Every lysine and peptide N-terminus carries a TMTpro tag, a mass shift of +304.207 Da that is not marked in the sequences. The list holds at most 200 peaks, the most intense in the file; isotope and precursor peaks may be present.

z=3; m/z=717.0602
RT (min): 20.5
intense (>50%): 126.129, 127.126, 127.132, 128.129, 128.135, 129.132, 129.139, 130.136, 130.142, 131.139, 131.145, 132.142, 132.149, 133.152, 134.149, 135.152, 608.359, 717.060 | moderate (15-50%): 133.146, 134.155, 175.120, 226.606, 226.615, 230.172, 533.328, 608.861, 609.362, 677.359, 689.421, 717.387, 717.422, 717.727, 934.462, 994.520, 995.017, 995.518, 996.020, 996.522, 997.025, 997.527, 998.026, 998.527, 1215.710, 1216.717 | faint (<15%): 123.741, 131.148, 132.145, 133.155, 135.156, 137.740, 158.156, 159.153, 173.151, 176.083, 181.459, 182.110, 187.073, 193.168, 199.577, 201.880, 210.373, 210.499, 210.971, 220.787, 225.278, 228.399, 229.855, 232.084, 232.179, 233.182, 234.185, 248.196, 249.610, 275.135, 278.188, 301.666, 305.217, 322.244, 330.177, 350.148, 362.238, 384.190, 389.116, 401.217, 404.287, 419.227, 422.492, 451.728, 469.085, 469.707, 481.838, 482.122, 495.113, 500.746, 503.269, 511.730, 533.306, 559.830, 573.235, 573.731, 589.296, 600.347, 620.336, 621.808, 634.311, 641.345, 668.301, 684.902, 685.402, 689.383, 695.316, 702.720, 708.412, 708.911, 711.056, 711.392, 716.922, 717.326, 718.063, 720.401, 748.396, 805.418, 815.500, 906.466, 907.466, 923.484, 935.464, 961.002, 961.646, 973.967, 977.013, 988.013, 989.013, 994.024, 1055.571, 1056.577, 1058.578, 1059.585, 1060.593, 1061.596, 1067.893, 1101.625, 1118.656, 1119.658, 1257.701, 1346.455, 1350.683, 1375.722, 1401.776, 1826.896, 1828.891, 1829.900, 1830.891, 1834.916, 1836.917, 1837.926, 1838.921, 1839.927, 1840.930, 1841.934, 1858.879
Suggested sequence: GGGGSGAGEPPKSTPER
How sure: confident
PTMs: only the fixed ones | Theoretical neutral mass: 2148.1420 Da | Precursor mass error: +7.8 ppm | Explained intensity: 63% | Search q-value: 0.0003 | Species: Mus musculus | Residues whose order the peaks leave open: P11-K12, S13-T14, P15-E16
Ion assignments: {"175.120": "y1+", "401.217": "y3+", "589.296": "y5+", "1118.656": "y7+", "559.830": "y7++", "1215.710": "y8+", "608.359": "y8++", "1401.776": "y10+", "362.238": "b1+", "533.306": "b4+", "620.336": "b5+", "677.359": "b6+", "748.396": "b7+", "805.418": "b8+", "934.462": "b9+", "384.190": "y3-NH3+", "1101.625": "y7-NH3+", "720.401": "a7+", "906.466": "a9+", "711.056": "precursor-H2O+++", "717.060": "precursor+++", "815.500": "internal-PPKST", "305.217": "cleaved tag", "126.129": "reporter", "127.126": "reporter", "127.132": "reporter", "128.129": "reporter", "128.135": "reporter", "129.132": "reporter", "129.139": "reporter", "130.136": "reporter", "130.142": "reporter", "131.139": "reporter", "131.145": "reporter", "131.148": "reporter", "132.142": "reporter", "132.145": "reporter", "132.149": "reporter", "133.146": "reporter", "133.152": "reporter", "133.155": "reporter", "134.149": "reporter", "134.155": "reporter", "135.152": "reporter", "135.156": "reporter", "608.861": "y8++ 13C", "609.362": "y8++ 13C2", "711.392": "precursor-H2O+++ 13C", "907.466": "a9+ 13C", "935.464": "b9+ 13C", "1119.658": "y7+ 13C", "1216.717": "y8+ 13C"}

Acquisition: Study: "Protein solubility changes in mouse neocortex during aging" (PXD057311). organism=Mus musculus. Enzymatic digestion was performed using trypsin. Mass spectrometer Orbitrap Exploris 480, fragmentation HCD.